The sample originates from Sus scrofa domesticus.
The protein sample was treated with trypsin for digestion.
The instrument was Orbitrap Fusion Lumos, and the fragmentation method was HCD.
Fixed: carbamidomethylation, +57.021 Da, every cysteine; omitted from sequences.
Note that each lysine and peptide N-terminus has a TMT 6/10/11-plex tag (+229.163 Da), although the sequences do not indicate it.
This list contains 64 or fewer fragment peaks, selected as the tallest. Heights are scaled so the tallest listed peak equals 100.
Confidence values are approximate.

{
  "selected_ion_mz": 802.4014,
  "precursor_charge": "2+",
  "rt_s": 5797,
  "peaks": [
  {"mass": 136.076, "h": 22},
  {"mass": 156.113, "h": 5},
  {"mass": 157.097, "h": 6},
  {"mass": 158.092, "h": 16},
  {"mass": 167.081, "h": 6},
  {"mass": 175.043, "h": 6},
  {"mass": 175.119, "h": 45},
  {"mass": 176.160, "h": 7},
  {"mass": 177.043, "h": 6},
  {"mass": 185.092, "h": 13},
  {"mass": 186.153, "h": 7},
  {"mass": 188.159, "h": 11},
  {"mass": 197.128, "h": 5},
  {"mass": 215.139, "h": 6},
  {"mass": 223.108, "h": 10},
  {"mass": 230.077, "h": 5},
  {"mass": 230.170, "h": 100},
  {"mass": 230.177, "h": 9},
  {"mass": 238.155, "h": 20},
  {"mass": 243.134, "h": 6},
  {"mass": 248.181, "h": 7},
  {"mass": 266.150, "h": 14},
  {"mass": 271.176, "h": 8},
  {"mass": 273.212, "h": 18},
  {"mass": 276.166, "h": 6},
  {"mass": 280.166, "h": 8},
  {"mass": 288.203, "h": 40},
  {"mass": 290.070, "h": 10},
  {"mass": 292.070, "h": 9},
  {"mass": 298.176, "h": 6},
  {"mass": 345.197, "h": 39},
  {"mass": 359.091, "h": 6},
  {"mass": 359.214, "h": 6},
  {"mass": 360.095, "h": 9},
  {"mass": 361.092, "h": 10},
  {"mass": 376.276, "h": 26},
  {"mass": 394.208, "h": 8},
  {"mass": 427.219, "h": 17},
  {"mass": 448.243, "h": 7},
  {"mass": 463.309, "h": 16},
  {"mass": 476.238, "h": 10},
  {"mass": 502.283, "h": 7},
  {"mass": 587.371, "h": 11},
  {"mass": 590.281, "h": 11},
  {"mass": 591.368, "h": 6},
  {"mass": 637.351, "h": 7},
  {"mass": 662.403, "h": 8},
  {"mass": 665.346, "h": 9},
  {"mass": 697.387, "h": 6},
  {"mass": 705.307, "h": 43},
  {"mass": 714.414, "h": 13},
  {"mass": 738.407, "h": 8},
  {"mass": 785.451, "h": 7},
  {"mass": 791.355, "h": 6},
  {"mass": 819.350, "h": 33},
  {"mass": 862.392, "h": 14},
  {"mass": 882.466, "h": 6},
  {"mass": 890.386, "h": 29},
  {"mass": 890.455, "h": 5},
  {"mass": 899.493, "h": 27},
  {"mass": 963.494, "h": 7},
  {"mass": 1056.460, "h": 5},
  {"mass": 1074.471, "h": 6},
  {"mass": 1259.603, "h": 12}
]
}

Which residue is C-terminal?
Arginine (R)

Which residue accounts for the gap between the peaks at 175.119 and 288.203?
Here the gap is 113.084, a match for leucine or isoleucine (L/I) with its residue mass of 113.084.

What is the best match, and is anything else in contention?
  DMNDNAPSIEIR - almost certain

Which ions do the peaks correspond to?
175.12 = y1 +R, 288.20 = y2 +I, 714.41 = y6, 785.45 = y7 +A, 899.49 = y8 +N, 1259.60 = y11 +MND, 345.20 = b1 +D, 476.24 = b2 +M, 590.28 = b3 +N, 705.31 = b4 +D, 819.35 = b5 +N, 890.39 = b6 +A, 1074.47 = b8 +PS, 158.09 = y1-NH3, 271.18 = y2-NH3, 697.39 = y6-NH3, 882.47 = y8-NH3, 1056.46 = b8-H2O, 448.24 = a2, 791.36 = a5, 862.39 = a6, 157.10 = int(PS-CO), 167.08 = int(PS-H2O), 185.09 = int(PS), 215.14 = int(IE-CO), 230.08 = int(ND), 243.13 = int(IE), 280.17 = int(PSI-H2O), 298.18 = int(PSI), 427.22 = int(PSIE), 230.17 = whole tag

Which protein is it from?
Protocadherin 1 (PCDH1, A0A8D0W3W5), residues 556 to 567 (not unique: other genes encoding it, 10).

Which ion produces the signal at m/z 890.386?
The m/z 890.386 peak is b6, meaning the first 6 residues (DMNDNA), charge 1+.

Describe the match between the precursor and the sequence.
With a calculated m/z of 802.4010, the error comes to +0.5 ppm.